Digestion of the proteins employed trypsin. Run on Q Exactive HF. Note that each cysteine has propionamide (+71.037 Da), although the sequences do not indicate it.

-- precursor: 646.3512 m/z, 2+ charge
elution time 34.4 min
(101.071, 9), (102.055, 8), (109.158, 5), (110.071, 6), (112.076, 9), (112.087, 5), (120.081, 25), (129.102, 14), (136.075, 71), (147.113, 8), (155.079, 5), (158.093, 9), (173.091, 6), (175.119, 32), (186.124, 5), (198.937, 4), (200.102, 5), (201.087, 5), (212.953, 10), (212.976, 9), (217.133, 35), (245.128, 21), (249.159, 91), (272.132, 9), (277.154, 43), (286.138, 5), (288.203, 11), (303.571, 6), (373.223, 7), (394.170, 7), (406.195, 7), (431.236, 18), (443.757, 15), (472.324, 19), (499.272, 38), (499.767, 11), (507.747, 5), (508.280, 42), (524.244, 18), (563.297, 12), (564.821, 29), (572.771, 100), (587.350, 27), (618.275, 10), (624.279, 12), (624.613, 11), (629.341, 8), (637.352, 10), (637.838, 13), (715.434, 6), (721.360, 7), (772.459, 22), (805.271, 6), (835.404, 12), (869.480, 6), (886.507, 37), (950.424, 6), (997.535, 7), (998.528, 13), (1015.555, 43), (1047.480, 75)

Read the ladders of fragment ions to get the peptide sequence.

Precursor at m/z 646.3512 and 2+, hence neutral mass 1290.688 Da.

y series, reading in from the C-terminus, initial value water plus a proton (19.018):
y1 175.119: +156.101 = R
y2 288.203: +113.084 = L/I
y4 472.324: +184.121 = a gap that fits A + L/I (order open)
y5 587.350: +115.026 = D
y6 715.434: +128.084 = K
y7 772.459: +57.025 = G
y8 886.507: +114.048 = N
y9 1015.555: +129.048 = E
MH+ exceeds the last y ion by 276.14, corresponding to a gap that fits L/I + Y (order open)

b ladder from the N-terminus, baseline proton = 1.007:
b2 277.154: +276.147 = a gap that fits L/I + Y (order open)
b3 406.195: +129.041 = E

Sequence with mass gaps: {276.147}ENGKD{184.121}LR. L is written for L/I.

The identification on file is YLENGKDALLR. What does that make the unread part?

276.147: YL, 276.147 by calculation
184.121: AL, 184.121 by calculation
Its calculated mass is 1290.693 Da, and the precursor gives 1290.688.

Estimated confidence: near certain, 99%
Annotated peaks: Imm-E (102.055), Imm-R-NH3 (112.087), Imm-Y (136.075), y1-NH3 (158.093), y1 (175.119), internal-GK (186.124), a2 (249.159), b2 (277.154), y2 (288.203), b3 (406.195), y8²⁺ (443.757), y4 (472.324), y9-H2O²⁺ (499.272), y9-NH3²⁺ (499.767), y9²⁺ (508.280), y10²⁺ (564.821), y5 (587.350), prec-H2O²⁺ (637.352), prec-NH3²⁺ (637.838), y6 (715.434), y7 (772.459), y8-NH3 (869.480), y8 (886.507), y9-H2O (997.535), y9-NH3 (998.528), y9 (1015.555)